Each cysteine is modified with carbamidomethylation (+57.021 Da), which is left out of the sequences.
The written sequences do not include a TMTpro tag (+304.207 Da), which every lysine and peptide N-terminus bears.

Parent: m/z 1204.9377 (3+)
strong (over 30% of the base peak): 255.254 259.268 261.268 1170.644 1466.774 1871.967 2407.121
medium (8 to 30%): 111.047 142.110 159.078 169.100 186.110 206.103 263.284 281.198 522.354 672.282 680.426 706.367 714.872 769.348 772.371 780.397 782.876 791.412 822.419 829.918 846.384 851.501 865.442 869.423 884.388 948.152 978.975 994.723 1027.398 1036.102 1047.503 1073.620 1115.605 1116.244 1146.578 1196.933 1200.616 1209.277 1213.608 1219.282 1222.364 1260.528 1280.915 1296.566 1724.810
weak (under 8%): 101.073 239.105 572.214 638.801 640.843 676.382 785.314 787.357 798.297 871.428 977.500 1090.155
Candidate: SFQALYTANQMVNVCDPAQPETYSAAK
Reliability: fairly high
Calculated mass: 3611.7886 Da; Precursor error: +0.8 ppm; Explained intensity: 34%; Bond coverage: 8 of 26; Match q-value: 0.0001; Precursor neutral mass: 3611.791 Da; Order taken from the database: S1-L5, Y6-T7, A8-V14, P17-Q19, P20-Y23, S24-A25, A26-K27
Identified fragments:
522.354  y2
640.843  y9-H2O^2
680.426  y4
791.412  y12^2
851.501  b5
871.428  y13^2
1115.605  b7
1170.644  y8
1466.774  y11
1724.810  y13-NH3
1871.967  b14

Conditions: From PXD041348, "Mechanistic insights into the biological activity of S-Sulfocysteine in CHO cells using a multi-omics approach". Sampled organism(s): Cricetulus griseus. Proteins were cut into peptides with trypsin. The peptides were measured on timsTOF Pro.